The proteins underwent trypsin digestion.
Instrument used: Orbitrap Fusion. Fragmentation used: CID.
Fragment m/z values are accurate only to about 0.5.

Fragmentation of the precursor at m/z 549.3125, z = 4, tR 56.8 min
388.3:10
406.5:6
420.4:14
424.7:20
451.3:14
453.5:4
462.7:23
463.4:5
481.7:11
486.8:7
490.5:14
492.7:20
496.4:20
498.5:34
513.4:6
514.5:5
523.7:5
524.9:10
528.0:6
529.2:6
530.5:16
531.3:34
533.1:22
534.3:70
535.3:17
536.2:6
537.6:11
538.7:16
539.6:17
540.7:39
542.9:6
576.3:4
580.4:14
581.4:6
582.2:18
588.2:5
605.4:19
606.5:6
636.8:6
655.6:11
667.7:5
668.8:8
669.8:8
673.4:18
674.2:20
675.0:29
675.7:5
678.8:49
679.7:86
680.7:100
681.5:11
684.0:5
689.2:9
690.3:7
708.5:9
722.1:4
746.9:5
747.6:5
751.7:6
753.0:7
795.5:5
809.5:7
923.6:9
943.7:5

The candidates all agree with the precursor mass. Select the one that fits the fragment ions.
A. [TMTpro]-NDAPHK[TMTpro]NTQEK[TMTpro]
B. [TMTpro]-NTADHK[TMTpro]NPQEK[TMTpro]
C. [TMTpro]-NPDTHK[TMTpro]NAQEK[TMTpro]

A = [TMTpro]-NDAPHK[TMTpro]NTQEK[TMTpro]. b and y ions matched in the spectrum: 19 for A, 7 for B and 6 for C.

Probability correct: 99%
Peak annotations: 534.3 b2; 678.8 y6(2+); 498.5 y7(3+); 462.7 y5(2+) or b7(3+); 605.4 b3; 582.2 b10(3+); 535.3 b2 13C; 420.4 b5(2+); 580.4 y2; 451.3 y1; 708.5 y3; 923.6 y5; 809.5 y4; 581.4 y2 13C; 606.5 b3 13C; 795.5 y8(2+)